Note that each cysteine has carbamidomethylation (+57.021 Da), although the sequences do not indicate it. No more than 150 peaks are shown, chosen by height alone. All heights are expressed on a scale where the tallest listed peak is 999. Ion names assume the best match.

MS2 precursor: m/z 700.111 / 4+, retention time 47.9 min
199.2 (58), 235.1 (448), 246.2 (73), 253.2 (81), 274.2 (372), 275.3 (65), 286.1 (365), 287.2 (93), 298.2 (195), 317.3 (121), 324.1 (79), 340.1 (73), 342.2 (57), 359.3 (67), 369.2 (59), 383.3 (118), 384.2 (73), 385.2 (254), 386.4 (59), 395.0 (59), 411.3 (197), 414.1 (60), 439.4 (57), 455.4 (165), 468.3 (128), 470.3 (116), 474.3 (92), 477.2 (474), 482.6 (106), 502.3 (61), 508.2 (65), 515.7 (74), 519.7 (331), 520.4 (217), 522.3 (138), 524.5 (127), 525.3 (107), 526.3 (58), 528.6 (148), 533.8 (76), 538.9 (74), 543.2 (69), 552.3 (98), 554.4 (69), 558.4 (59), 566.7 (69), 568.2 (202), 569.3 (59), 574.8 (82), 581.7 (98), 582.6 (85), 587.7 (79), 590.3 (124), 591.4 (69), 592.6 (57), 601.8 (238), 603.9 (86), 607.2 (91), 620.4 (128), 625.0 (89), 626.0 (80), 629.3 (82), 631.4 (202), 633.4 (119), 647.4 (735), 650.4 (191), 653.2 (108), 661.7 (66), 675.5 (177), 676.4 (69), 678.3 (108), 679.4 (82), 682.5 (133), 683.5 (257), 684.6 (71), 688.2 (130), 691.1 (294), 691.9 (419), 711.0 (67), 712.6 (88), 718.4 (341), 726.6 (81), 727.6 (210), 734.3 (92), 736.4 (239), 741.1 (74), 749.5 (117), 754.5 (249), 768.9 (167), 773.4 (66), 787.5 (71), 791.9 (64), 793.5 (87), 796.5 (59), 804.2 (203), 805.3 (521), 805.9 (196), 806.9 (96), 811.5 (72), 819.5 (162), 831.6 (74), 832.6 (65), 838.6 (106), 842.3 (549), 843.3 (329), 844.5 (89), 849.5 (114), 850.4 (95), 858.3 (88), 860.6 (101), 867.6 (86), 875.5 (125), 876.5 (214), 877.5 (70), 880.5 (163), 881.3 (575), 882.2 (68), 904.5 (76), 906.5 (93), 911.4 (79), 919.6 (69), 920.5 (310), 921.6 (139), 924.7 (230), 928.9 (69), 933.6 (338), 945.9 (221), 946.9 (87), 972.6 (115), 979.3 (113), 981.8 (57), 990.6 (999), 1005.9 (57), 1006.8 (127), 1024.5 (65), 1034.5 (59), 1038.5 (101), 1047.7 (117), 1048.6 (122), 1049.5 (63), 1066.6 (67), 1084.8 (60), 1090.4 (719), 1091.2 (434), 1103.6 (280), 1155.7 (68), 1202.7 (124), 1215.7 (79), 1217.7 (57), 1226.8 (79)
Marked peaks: 286.1 is b3, 385.2 is b4, 522.3 is y4, 650.4 is y5, 712.6 is b14++, 768.9 is b15++, 791.9 is y13++, 805.3 is y21+++, 811.5 is b8-H2O, 849.5 is y14++, 881.3 is y23+++, 924.7 is b18++, 1090.4 is y19++, 1215.7 is b12
Assignment: GVEVPHPLISAN(+0.98)AHIITPYHQTMDR [0.90]
Modified residues: deamidation on N12; Molecular formula: C124H193N35O37S; Monoisotopic mass: 2796.4017 Da; Bonds covered: 11 of 24; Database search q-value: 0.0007; Protein: Adenylosuccinate synthetase (purA, U1FC49); Protein positions: 90-114; Protein's organism: Cutibacterium granulosum

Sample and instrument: The material is from Cutibacterium granulosum DSM 20700. The digesting enzyme was trypsin. MS/MS on Orbitrap Fusion Lumos, fragmentation by CID. Expect fragment mass errors of up to 0.5 m/z.